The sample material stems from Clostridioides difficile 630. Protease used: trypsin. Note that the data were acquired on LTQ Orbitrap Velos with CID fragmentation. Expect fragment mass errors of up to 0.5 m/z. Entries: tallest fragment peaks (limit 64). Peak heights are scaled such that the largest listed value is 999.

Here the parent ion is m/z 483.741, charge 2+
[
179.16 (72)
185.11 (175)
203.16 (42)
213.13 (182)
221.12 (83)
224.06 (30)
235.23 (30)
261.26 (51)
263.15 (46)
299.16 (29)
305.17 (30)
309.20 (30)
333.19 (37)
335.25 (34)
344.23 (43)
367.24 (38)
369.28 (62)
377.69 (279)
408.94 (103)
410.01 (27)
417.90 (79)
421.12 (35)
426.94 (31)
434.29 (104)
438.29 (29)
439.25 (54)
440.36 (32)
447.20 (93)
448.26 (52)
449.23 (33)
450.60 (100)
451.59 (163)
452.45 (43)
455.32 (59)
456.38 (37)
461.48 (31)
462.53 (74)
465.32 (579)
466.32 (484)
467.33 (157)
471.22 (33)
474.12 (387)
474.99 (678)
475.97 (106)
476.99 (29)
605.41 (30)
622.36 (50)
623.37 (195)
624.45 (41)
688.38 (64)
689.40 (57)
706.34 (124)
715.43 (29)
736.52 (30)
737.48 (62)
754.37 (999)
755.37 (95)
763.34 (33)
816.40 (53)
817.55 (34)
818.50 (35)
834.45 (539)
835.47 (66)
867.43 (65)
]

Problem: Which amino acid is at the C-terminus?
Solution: N = asparagine.

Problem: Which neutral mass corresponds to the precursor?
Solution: It comes to 965.467 Da, via (m/z − 1.00728) × 2.

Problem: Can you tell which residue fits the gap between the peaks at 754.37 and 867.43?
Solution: The difference is 113.06, which corresponds to leucine or isoleucine (L/I), residue mass 113.08.

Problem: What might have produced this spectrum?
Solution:
* VLMM[+15.9949]NTKN: 99%

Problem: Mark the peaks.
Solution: y6 at 754.37; precursor-H2O^2+ at 474.99; b7 at 834.45; y6^2+ at 377.69; y5 at 623.37; b2 at 213.13; a2 at 185.11; b6 at 706.34; y7^2+ at 434.29; y6 M+1 at 755.37; b7 M+1 at 835.47; y7 at 867.43; b6-H2O at 688.38; b7-H2O at 816.40; y2 at 261.26; y5 M+1 at 624.45